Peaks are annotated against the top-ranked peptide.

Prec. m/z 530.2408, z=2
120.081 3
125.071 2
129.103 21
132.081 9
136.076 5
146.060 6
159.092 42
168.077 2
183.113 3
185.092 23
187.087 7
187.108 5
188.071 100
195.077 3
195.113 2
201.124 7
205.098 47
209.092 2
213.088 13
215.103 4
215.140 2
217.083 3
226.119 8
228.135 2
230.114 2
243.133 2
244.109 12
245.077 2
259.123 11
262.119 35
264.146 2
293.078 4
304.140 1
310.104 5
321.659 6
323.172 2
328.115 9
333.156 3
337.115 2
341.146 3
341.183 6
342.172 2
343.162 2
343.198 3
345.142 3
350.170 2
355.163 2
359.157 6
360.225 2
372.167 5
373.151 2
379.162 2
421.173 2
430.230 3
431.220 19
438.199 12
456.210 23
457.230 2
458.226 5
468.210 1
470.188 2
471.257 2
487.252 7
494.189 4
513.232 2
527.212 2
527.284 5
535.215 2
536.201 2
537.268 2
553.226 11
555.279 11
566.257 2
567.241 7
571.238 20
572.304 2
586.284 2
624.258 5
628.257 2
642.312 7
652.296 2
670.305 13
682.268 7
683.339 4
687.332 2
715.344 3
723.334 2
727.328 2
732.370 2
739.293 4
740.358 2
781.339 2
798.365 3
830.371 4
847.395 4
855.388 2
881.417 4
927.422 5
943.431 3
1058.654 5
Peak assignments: {"y1+": 205.10, "y2+": 262.12, "y6+": 732.37, "y7+": 847.40, "b2+": 213.09, "b3+": 328.12, "b4+": 456.21, "b5+": 571.24, "b6+": 670.31, "b7+": 798.37, "b8+": 855.39, "y1-H2O+": 187.09, "y2-H2O+": 244.11, "y3-H2O+": 372.17, "y3-NH3+": 373.15, "y6-NH3+": 715.34, "y7-NH3+": 830.37, "y8-NH3+": 927.42, "b2-H2O+": 195.08, "b3-H2O+": 310.10, "b4-H2O+": 438.20, "b5-H2O+": 553.23, "b6-H2O+": 652.30, "b7-NH3+": 781.34, "a2+": 185.09, "a6+": 642.31, "int DV-CO": 187.11, "int DV": 215.10, "int VQ": 228.14, "int PDK": 341.18, "int DVQ": 343.16, "int KDV": 343.20, "int DKD": 359.16, "int DKDV": 458.23, "int KDVQ": 471.26, "int PDKDV": 555.28, "int PDKDVQ": 683.34, "imm W": 159.09}
Top hit: DPDKDVQGW
Confidence: 99%
Molecular formula: C46H66N12O17
Theoretical neutral mass: 1058.4669 Da
Precursor mass error: +0.1 ppm
Explained intensity: 52%
Cleavages seen: 7 of 8
Neutral mass: 1058.467 Da
Order not shown by the fragments: D1-P2

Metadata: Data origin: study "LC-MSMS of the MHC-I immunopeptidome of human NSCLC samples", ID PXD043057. The sample derives from Homo sapiens. The sample: material: lung tumor tissue; clinical group: non-small cell lung carcinoma; extract: MHC class I immunoprecipitation (W6/32), eluted peptides. No protease digestion was performed before the peptides were measured. Spectrometer: orbitrap.